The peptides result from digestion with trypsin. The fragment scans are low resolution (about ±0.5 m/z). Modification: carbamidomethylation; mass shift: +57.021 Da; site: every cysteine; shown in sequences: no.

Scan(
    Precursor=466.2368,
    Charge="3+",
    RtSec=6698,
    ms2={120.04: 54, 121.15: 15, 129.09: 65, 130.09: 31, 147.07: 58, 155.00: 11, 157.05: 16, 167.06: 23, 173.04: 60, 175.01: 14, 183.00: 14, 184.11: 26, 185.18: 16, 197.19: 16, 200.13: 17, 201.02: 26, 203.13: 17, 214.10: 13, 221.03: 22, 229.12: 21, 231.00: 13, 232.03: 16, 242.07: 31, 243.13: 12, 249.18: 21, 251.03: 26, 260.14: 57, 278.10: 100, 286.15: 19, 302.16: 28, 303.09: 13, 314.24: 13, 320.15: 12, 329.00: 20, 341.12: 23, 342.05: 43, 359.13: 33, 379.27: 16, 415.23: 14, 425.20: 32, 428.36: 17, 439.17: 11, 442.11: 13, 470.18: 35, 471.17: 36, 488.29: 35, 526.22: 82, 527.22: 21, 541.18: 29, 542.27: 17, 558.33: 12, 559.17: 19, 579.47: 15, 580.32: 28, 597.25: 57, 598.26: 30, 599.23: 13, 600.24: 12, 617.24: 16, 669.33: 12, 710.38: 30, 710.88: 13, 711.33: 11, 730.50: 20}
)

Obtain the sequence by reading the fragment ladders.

With a charge of 3+, the precursor at m/z 466.2368 amounts to 1395.689 Da as a neutral molecule.

y ions: C-terminus first, starting mass water plus a proton (19.018):
y1 147.07: +128.05 = K/Q
y2 278.10: +131.03 = M
y3 425.20: +147.10 = F
y4 526.22: +101.02 = T
y5 597.25: +71.03 = A
y6 710.38: +113.13 = L/I
Difference between MH+ and the last y ion: 686.32 = an open gap

b fragments, read from the N-terminus, starting with one proton (1.007):
b(n) 359.13: +358.12 = an open gap
b(n) 488.29: +129.16 = E
b(n) 559.17: +70.88 = A

Across the two ladders, b 559.17 to the complement of y 710.38: 128.15 = K/Q

That gives [gap 358.12]EA(K/Q)LATFM(K/Q); these steps do not settle the rest. L is written for L/I.

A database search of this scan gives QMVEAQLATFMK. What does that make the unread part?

358.12 Da is QMV, whose residues add up to 358.167.
The peptide's calculated mass is 1395.689 Da.

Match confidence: 0.99
Identified fragments: [(120.04, "imm F"), (129.09, "y1-18"), (147.07, "y1"), (232.03, "a2"), (242.07, "b2-18"), (260.14, "b2 or y2-18"), (278.10, "y2"), (341.12, "b3-18"), (359.13, "b3"), (425.20, "y3"), (470.18, "b4-18"), (471.17, "b4-17"), (488.29, "b4"), (526.22, "y4"), (527.22, "y4 M+1"), (541.18, "b5-18"), (559.17, "b5"), (597.25, "y5"), (710.38, "y6")]